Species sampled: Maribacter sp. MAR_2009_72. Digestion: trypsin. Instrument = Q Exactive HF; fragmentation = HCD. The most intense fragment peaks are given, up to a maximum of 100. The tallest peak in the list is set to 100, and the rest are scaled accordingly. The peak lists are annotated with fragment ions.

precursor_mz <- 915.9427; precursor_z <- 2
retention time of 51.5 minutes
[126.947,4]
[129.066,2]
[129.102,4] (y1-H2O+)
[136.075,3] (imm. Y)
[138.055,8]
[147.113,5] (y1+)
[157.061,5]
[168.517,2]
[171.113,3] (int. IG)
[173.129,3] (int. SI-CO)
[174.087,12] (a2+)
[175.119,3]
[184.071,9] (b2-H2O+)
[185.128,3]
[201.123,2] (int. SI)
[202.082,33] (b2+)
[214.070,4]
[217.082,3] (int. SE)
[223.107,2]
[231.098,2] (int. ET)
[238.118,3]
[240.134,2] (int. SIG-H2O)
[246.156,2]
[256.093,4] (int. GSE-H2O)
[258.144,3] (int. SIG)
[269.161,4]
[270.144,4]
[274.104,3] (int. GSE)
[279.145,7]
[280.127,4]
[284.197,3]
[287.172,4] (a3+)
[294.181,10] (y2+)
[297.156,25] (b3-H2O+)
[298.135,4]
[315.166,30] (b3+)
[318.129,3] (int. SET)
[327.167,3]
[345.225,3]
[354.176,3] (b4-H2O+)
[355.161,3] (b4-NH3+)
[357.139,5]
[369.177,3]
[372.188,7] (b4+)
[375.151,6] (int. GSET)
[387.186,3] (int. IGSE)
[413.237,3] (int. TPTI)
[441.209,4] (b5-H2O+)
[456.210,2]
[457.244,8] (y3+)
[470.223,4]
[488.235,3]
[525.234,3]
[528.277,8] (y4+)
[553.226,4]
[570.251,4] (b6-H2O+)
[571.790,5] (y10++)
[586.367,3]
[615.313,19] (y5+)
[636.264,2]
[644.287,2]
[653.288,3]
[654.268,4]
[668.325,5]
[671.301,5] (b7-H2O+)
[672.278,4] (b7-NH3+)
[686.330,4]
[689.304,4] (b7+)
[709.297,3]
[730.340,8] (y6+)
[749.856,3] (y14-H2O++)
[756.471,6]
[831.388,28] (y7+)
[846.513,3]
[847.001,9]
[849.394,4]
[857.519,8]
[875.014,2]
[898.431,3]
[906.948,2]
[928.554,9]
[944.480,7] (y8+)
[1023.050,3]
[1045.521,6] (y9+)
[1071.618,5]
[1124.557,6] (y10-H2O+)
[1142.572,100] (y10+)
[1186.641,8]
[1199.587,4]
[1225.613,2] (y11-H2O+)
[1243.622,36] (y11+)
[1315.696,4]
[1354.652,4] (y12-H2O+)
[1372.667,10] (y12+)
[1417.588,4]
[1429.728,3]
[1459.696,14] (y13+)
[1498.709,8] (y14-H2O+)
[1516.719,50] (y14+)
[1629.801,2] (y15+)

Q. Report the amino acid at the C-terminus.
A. Lysine, symbol K.

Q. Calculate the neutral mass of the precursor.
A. Neutral mass = 2 × (m/z − 1.00728) = 1829.871 Da.

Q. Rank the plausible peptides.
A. NSIGSETPTITDSAYFK
Certainty: 0.99

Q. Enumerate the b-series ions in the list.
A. b2, b3, b4 and b7.

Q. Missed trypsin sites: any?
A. Missed cleavages: none.